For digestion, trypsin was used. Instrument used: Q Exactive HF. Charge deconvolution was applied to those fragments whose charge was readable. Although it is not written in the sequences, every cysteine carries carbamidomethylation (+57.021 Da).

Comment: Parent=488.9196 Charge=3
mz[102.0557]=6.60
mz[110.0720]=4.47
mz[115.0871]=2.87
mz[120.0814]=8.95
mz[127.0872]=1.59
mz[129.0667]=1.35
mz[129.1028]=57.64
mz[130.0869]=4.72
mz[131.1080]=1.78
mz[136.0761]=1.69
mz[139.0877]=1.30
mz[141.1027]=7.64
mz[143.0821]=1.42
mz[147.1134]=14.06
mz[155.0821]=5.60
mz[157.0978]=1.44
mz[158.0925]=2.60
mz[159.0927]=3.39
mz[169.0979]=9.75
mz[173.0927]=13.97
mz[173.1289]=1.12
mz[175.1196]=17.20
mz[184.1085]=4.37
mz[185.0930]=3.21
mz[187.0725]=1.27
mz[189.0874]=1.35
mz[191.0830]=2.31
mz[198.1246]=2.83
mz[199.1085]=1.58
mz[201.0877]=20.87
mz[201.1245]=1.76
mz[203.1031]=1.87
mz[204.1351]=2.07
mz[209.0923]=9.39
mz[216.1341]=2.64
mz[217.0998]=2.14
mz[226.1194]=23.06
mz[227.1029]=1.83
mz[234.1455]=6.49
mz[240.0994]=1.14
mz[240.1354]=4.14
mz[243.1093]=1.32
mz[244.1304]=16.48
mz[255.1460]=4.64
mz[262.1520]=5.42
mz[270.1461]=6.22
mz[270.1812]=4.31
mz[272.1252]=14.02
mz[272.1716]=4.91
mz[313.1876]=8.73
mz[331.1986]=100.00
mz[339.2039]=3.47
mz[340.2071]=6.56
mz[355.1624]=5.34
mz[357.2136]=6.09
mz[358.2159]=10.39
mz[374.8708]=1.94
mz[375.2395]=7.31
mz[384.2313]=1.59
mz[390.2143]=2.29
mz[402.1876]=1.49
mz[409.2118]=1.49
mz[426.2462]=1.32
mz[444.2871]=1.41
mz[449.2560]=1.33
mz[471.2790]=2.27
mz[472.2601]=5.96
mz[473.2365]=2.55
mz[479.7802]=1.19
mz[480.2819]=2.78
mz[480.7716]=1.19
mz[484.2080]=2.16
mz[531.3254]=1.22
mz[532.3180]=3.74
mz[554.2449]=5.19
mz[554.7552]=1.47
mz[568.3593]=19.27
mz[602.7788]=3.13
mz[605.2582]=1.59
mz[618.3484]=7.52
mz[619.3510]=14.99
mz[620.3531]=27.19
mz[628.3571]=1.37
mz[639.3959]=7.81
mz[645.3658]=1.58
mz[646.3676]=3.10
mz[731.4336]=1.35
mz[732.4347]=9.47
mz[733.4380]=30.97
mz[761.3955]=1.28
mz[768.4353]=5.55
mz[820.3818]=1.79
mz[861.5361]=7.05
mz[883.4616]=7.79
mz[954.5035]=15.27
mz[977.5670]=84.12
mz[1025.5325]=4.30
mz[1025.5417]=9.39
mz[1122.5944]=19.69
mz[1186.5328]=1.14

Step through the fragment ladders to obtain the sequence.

Taking the precursor at m/z 488.9196 with its charge of 3+, we get a neutral mass of 1463.737 Da.

Series: y; read from: C-terminus; start: water plus a proton (19.018):
y1 175.1196: +156.1018 = R
y2 272.1716: +97.0520 = P
y(n) 568.3593: +296.1877 = a stretch that the mass alone does not identify
y(n) 639.3959: +71.0366 = A
y(n) 768.4353: +129.0394 = E
y(n) 883.4616: +115.0263 = D
y(n) 954.5035: +71.0419 = A
y(n) 1025.5417: +71.0382 = A
y(n) 1122.5944: +97.0527 = P
From the last y ion to the whole peptide (MH+): 342.15 = a stretch that the mass alone does not identify

The b series is read from the N-terminus and starts from a proton (1.007):
b2 201.0877: +200.0804 = a gap, perhaps A + E
b3 272.1252: +71.0375 = A

Across the two ladders, b 272.1252 to the complement of y 1122.5944: 71.03 = A

Reading, N- to C-terminus: <200.0804>AAPAADEA<296.1877>PR (unresolved stretches are given as masses).

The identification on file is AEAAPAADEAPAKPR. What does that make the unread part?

200.0804: AE, 200.080 by calculation
296.1877: PAK, 296.185 by calculation
The whole peptide comes to 1463.737 Da, against 1463.737 measured.

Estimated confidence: confident, 99%
Fragment annotation:
201.09  b(2)
1122.59  y(11)
568.36  y(5)
175.12  y(1)
244.13  a(3)
954.50  y(9)
272.13  b(3)
173.09  a(2)
1025.54  y(10)
639.40  y(6)
883.46  y(8)
102.06  E immonium
768.44  y(7)
355.16  internal PAAD
272.17  y(2)
255.15  y(2)-NH3
240.14  internal AAP
158.09  y(1)-NH3
484.21  internal PAADE